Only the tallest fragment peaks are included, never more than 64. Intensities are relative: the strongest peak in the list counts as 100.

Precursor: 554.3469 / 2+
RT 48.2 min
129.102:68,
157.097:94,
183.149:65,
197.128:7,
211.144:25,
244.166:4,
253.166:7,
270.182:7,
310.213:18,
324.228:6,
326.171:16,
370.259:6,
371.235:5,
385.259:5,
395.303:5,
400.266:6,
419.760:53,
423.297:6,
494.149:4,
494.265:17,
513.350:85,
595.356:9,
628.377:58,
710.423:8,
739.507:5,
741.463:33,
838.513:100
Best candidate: (+43.01)-LLPLDLRPK (fairly high, 85%); else something else (very low, 15%)
Mods: carbamylation on the N-terminus; Formula: C51H90N14O13; Calculated mass: 1106.6812 Da; Error: -1.7 ppm; Share of listed intensity explained: 88%; Backbone bonds with an ion: 7 of 8; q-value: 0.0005
Labelled peaks: 129.102 is a1; 157.097 is b1; 183.149 is internal-LP-CO; 211.144 is internal-LP; 244.166 is y2; 270.182 is b2; 324.228 is internal-LPL; 326.171 is internal-PLD; 371.235 is y6++; 400.266 is y3; 419.760 is y7++; 513.350 is y4; 595.356 is b5; 628.377 is y5; 741.463 is y6; 838.513 is y7

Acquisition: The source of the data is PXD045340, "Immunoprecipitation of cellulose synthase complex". Species of origin: Arabidopsis thaliana. Recorded for this sample: material: seedlings; genotype: expressing LTi6b-GFP; treatment: control bait LTi6b-GFP; time: 10 days old; extract: GFP-Trap immunoprecipitation, on-bead trypsin digest. Enzymatic digestion was performed using trypsin. Instrument: Q Exactive; fragmentation: HCD.